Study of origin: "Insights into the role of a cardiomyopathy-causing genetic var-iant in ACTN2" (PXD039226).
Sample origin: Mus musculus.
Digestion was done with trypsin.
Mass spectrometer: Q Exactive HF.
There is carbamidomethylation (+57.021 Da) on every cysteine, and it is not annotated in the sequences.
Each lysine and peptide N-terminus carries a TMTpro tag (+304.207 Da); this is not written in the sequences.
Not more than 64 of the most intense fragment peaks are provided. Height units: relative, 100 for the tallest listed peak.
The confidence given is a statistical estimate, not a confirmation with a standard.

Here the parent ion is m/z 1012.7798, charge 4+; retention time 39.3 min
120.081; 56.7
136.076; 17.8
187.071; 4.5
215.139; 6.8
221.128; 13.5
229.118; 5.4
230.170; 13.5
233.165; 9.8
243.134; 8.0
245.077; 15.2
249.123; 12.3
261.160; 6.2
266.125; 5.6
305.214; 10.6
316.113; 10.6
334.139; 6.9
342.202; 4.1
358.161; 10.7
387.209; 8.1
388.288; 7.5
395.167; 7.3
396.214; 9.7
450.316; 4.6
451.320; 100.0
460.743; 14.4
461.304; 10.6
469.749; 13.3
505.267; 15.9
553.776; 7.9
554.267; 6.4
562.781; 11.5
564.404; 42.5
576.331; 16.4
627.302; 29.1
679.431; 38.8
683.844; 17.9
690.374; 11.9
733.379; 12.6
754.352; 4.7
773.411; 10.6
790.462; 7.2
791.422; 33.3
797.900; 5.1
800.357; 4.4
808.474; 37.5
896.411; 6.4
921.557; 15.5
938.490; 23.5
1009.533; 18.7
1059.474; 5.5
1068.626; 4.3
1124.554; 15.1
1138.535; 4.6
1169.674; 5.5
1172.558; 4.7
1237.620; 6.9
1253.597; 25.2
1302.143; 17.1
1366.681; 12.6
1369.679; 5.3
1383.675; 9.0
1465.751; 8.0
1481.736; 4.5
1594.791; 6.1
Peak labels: 451.320 = y1 +K, 564.404 = y2 +L, 679.431 = y3 +D, 808.474 = y4 +E, 921.557 = y5 +L, 1068.626 = y6 +F, 1169.674 = y7 +T, 461.304 = b2 +GV, 576.331 = b3 +D, 690.374 = b4 +N, 791.422 = b5 +T, 938.490 = b6 +F, 1009.533 = b7 +A, 1124.554 = b8 +D, 1253.597 = b9 +E, 1366.681 = b10 +L, 1465.751 = b11 +V, 1594.791 = b12 +E, 1237.620 = b20++, 1302.143 = b21++ +E, 1383.675 = b22++ +Y, 790.462 = y4-H2O, 773.411 = b5-H2O, 1481.736 = b24-H2O++, 187.071 = internal AD, 215.139 = internal IT, 221.128 = internal TF-CO, 229.118 = internal VE, 233.165 = internal FL-CO, 243.134 = internal EL, 245.077 = internal DE, 249.123 = internal TF, 261.160 = internal FL, 266.125 = internal HQ, 316.113 = internal ADE, 334.139 = internal FAD, 342.202 = internal ELV, 358.161 = internal DEL, 395.167 = internal EHQ, 120.081 = imm(F), 136.076 = imm(Y), 305.214 = cleaved tag
First choice: GVDNTFADELVELSTALEHQEYITFLEDLK
Certainty: very strong
Modifications: only the fixed ones
Molecular formula: C170[13C]14H285N37[15N]4O60
Monoisotopic mass: 4047.0862 Da
Precursor error: +1.0 ppm
Explained intensity: 76%
Bonds covered: 21 of 29
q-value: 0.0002
Protein: Complement component 1 Q subcomponent-binding protein, mitochondrial (C1qbp, O35658)
Protein positions: 243-272
Measured neutral mass: 4047.090 Da